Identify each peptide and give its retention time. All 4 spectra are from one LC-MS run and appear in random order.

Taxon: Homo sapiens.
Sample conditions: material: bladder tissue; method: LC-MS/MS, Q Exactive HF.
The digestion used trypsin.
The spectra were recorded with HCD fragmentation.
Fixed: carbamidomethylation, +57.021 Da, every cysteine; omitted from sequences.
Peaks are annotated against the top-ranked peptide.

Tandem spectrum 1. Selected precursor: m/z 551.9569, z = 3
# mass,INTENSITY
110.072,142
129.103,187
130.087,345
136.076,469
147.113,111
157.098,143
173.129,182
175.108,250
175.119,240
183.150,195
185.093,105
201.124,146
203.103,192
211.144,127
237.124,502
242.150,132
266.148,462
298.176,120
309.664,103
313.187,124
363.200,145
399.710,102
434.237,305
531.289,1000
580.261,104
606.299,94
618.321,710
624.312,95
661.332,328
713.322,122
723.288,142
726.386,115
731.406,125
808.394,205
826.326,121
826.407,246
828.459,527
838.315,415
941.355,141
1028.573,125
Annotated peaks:
y1	175.119
y3	363.200
y4	434.237
y5	531.289
y5++	266.148
y6	618.321
y6++	309.664
y7	731.406
y8	828.459
y10	1028.573
y14++	726.386
b2	203.103
b7	713.322
b8	826.407
b2-H2O	185.093
b8-H2O	808.394
a2	175.108
internal SL-CO	173.129
internal LP-CO	183.150
internal SL	201.124
internal LP	211.144
internal SLP	298.176
imm(H)	110.072
Interpretation: TTSQAHSLPLSPASTR (secure)
tR = 36.6 min

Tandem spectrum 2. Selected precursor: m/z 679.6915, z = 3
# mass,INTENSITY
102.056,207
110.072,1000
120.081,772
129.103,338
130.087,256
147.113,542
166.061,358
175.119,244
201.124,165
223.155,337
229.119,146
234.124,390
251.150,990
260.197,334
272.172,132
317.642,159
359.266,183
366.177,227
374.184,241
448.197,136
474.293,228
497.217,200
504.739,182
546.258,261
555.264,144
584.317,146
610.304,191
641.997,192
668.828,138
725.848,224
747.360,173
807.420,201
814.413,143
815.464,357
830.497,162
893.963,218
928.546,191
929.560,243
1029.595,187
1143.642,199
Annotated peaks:
y1	147.113
y2	260.197
y3	359.266
y4	474.293
y7	815.464
y8	928.546
y9	1029.595
y10	1143.642
y15++	893.963
y16+++	641.997
b2	251.150
b3	366.177
b5	610.304
b6	747.360
b6++	374.184
b8++	504.739
b9++	555.264
b11++	668.828
b12++	725.848
y1-H2O	129.103
y1-NH3	130.087
b9-H2O++	546.258
a2	223.155
internal DL-CO	201.124
internal DL	229.119
internal HDLM	497.217
imm(H)	110.072
imm(F)	120.081
Interpretation: LHDLMHFNTLNNIDVIK (secure)
tR = 78.2 min

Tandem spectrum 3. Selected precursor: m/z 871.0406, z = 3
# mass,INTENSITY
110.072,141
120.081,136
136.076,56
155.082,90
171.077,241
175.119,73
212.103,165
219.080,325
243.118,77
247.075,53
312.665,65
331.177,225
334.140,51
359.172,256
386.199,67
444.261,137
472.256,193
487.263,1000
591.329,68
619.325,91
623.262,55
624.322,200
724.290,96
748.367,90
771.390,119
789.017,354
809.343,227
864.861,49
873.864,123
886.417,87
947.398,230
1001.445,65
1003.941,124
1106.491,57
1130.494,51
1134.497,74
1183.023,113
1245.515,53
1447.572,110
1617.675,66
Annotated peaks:
y1	175.119
y4	487.263
y5	624.322
y5++	312.665
y6	771.390
y6++	386.199
y7	886.417
y8	1001.445
y9	1130.494
y10	1245.515
y10++	623.262
y12	1447.572
y12++	724.290
y14	1617.675
y14++	809.343
y15++	873.864
y16++	947.398
y17++	1003.941
y20++	1134.497
y21++	1183.023
y21+++	789.017
b2	247.075
y15-H2O++	864.861
a2	219.080
internal PG	155.082
internal PN	212.103
internal FEG	334.140
internal PGGF	359.172
internal PGGFL	472.256
internal PGGFLF	619.325
imm(H)	110.072
imm(F)	120.081
Interpretation: DMPGGFLFEGLSDDEDDFHPNTR (secure)
tR = 98.4 min

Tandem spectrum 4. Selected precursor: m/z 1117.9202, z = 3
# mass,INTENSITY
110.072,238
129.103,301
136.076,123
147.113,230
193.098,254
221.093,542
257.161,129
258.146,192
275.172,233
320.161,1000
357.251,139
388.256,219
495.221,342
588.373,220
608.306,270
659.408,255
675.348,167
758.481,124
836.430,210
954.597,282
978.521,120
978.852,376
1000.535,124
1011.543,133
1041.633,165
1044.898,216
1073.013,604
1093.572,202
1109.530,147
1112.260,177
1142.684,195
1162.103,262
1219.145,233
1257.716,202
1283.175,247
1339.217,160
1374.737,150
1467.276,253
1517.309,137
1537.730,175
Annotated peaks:
y1	147.113
y2	275.172
y3	388.256
y5	588.373
y6	659.408
y7	758.481
y9	954.597
y10	1041.633
y11	1142.684
y12	1257.716
y19++	1000.535
y21++	1093.572
y22++	1162.103
y25++	1339.217
y26++	1374.737
y28++	1467.276
y29+++	1011.543
b2	221.093
b3	320.161
b7	675.348
y1-H2O	129.103
y2-H2O	257.161
y2-NH3	258.146
a2	193.098
p-NH3+++	1112.260
imm(H)	110.072
imm(Y)	136.076
Interpretation: GYVVGQALQLHADVENQSGKDTSPVVASLLQK (secure)
tR = 82.3 min